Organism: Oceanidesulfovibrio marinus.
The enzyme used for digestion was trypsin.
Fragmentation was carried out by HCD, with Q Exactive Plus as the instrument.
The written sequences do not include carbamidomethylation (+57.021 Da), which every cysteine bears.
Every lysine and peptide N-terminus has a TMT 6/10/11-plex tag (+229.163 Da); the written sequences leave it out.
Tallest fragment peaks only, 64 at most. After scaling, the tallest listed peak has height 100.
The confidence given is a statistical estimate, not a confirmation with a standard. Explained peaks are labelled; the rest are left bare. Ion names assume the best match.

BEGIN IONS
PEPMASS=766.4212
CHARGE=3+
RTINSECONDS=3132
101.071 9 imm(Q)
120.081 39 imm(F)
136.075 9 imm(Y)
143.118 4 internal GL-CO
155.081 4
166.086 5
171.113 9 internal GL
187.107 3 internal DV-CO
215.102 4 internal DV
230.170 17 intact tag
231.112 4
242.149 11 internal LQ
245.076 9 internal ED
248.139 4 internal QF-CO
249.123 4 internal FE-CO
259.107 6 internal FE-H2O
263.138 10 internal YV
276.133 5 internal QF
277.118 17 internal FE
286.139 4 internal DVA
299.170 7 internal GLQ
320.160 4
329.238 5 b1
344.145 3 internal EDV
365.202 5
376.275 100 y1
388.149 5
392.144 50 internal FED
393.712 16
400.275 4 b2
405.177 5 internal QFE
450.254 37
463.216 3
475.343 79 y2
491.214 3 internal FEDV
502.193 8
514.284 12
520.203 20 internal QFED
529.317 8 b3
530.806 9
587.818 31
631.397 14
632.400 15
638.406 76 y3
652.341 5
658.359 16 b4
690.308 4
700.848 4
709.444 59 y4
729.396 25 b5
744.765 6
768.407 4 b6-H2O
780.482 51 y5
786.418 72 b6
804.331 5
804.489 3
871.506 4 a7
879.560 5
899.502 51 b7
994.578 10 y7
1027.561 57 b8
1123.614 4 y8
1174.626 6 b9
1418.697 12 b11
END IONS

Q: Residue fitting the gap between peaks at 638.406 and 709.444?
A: The two peaks differ by 71.038; this matches alanine (A), residue mass 71.037.

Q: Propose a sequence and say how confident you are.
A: VAEEAGLQFEDVAAYVK (confidence 0.99)

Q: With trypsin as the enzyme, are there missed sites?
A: Missed cleavages: none.